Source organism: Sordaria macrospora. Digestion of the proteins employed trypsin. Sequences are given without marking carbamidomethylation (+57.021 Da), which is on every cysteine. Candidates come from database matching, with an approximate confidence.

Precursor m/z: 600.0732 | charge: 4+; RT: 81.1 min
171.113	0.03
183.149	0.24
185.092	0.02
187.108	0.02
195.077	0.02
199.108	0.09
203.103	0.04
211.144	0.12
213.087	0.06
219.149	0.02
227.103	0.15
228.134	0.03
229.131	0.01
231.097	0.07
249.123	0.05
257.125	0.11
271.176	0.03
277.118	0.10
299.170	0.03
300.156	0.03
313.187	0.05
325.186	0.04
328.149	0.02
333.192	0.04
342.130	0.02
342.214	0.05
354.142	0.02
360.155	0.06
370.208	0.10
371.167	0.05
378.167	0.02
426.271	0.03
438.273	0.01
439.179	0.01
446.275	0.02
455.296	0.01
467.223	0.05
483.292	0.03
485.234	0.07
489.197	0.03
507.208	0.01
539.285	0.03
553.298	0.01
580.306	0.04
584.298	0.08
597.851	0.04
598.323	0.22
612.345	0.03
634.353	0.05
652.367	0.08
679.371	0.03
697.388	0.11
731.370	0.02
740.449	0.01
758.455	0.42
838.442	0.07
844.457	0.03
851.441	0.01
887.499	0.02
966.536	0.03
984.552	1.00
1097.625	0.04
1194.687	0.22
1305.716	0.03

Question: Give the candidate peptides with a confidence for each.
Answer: IGGAALDVFETEPLPEPSKLWK - near certain

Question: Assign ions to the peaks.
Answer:
m/z 171.113: b(2)
m/z 183.149: int PL-CO
m/z 185.092: int PS
m/z 199.108: int EP-CO
m/z 203.103: int ET-CO
m/z 211.144: int PL
m/z 213.087: int ET-H2O
m/z 227.103: int EP
m/z 228.134: b(3)
m/z 231.097: int ET
m/z 249.123: int FE-CO
m/z 257.125: int GGAA
m/z 271.176: a(4)
m/z 277.118: int FE
m/z 299.170: b(4)
m/z 300.156: int ALD
m/z 313.187: int PSK
m/z 328.149: int TEP
m/z 333.192: y(2)
m/z 342.214: a(5)
m/z 360.155: int FET-H2O
m/z 370.208: b(5)
m/z 378.167: int FET
m/z 426.271: int PSKL
m/z 446.275: y(3)
m/z 455.296: a(6)
m/z 483.292: b(6)
m/z 507.208: int FETE
m/z 539.285: int PEPSK
m/z 580.306: b(7)-H2O
m/z 597.851: y(10) 2+
m/z 598.323: b(7)
m/z 652.367: int PEPSKL
m/z 679.371: b(8)-H2O
m/z 697.388: b(8)
m/z 740.449: y(6)-H2O
m/z 758.455: y(6)
m/z 844.457: b(9)
m/z 887.499: y(7)
m/z 966.536: y(8)-H2O
m/z 984.552: y(8)
m/z 1097.625: y(9)
m/z 1194.687: y(10)
m/z 1305.716: y(11)-H2O

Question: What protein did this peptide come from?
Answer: D-isomer specific 2-hydroxyacid dehydrogenase NAD-binding domain-containing protein (SMACR_09303, A0A8S8ZUD4), residues 282 to 303.

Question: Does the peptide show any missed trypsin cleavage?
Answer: Cleavage did not occur after K19; the total is 1.

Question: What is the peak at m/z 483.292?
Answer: The ion at m/z 483.292 is b(6), corresponding to the first 6 residues (IGGAAL), charge 1+.